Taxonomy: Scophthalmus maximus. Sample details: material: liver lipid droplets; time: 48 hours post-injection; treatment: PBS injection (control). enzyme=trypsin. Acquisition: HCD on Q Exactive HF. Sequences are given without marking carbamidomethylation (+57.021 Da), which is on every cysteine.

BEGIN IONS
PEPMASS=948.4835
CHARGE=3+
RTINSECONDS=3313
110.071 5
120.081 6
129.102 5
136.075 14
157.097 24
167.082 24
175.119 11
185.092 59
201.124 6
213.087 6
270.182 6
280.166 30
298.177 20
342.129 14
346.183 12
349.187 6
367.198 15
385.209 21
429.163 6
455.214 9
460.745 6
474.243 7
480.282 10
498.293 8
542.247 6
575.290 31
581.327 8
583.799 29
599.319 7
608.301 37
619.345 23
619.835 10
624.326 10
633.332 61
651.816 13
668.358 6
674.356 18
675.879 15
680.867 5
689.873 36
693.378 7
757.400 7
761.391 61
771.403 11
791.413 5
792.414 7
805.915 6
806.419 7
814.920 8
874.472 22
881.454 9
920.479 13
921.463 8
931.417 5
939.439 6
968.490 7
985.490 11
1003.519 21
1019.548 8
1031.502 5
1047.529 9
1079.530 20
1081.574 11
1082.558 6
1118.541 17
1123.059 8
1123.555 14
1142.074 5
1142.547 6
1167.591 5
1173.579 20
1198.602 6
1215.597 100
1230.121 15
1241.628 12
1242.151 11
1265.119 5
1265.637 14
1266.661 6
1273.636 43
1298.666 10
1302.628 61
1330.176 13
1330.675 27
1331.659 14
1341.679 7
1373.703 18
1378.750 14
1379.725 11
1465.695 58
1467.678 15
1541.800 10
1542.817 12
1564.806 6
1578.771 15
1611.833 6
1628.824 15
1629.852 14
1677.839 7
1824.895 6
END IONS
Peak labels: 175.12 (y1 +R), 346.18 (y3 +GN), 474.24 (y4 +Q), 575.29 (y5 +T), 674.36 (y6 +V), 761.39 (y7 +S), 874.47 (y8 +I), 1003.52 (y9 +E), 1118.54 (y10 +D), 1215.60 (y11 +P), 608.30 (y11^2+), 1302.63 (y12 +S), 651.82 (y12^2+), 1465.70 (y13 +Y), 1578.77 (y14 +I), 1677.84 (y15 +V), 1824.90 (y16 +M(ox)), 1079.53 (y19^2+ +PHV), 1123.06 (y20^2+ +S), 1173.58 (y21^2+ +T), 1230.12 (y22^2+ +L), 1273.64 (y23^2+ +S), 1330.18 (y24^2+ +I), 1373.70 (y25^2+ +S), 185.09 (b2 +PS), 298.18 (b3 +I), 385.21 (b4 +S), 498.29 (b5 +L), 920.48 (b9), 460.75 (b9^2+), 1019.55 (b10 +V), 583.80 (b11^2+ +M(ox)), 633.33 (b12^2+ +V), 1378.75 (b13 +I), 689.87 (b13^2+), 1541.80 (b14 +Y), 771.40 (b14^2+), 1628.82 (b15 +S), 814.92 (b15^2+), 985.49 (b18^2+ +PDE), 1047.53 (y19-CH4SO^2+), 1241.63 (y23-CH4SO^2+), 1265.12 (y23-NH3^2+), 167.08 (b2-H2O), 280.17 (b3-H2O), 367.20 (b4-H2O), 480.28 (b5-H2O), 581.33 (b6-H2O), 668.36 (b7-H2O), 624.33 (b12-H2O^2+), 680.87 (b13-H2O^2+), 805.92 (b15-H2O^2+), 157.10 (a2), 270.18 (a3), 201.12 (SI internal), 213.09 (PD internal), 342.13 (PDE internal), 429.16 (SPDE internal), 455.21 (PDEI internal), 542.25 (PDEIS internal), 693.38 (PHVM(ox)VI internal), 110.07 (immonium H), 136.08 (immonium Y), 806.42 (b15-H2O^2+ iso1), 1123.56 (y20^2+ iso1), 1330.68 (y24^2+ iso1)
Peptide candidates:
- PSISLTSPHVM(ox)VIYSPDEISVTQGNR | 99%
Elemental formula: C123H199N33O42S; Theoretical neutral mass: 2842.4171 Da; Share of listed intensity explained: 81%; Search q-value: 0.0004